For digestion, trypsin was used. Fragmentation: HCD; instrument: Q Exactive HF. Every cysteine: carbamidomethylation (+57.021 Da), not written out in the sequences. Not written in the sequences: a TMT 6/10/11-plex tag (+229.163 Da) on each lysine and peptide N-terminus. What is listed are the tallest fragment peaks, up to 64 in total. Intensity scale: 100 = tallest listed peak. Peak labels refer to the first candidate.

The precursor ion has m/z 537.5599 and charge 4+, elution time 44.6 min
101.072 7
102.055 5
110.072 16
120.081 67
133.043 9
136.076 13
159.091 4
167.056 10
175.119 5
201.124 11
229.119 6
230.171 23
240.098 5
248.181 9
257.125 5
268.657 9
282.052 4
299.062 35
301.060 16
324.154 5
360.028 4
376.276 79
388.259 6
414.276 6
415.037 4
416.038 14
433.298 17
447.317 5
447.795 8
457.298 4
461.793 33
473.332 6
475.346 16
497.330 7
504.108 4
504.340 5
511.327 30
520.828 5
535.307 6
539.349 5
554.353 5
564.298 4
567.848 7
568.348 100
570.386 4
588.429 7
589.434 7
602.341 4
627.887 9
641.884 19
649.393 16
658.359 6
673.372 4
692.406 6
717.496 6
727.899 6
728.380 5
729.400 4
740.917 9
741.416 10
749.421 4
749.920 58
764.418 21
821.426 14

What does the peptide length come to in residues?
Residues: 12.

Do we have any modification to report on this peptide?
No, none.

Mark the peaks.
376.276 is y1 +K; 268.657 is y2 2+ +C; 649.393 is y3 +I; 764.418 is y4 +D; 388.259 is b3 2+ +KTS; 461.793 is b4 2+ +F; 511.327 is b5 2+ +V; 568.348 is b6 2+ +N; 641.884 is b7 2+ +F; 692.406 is b8 2+ +T; 749.920 is b9 2+ +D; 740.917 is b9-H2O 2+; 201.124 is DI-CO internal; 229.119 is DI internal; 120.081 is imm F; 133.043 is imm C(cam); 230.171 is whole tag; 741.416 is b9-H2O 2+ isotope

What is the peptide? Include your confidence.
KTSFVNFTDICK (high)

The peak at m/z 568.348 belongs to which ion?
Assignment for m/z 568.348: b6 2+, i.e. the first 6 residues (KTSFVN), charge 2+.

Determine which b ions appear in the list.
b3, b4, b5, b6, b7, b8 and b9.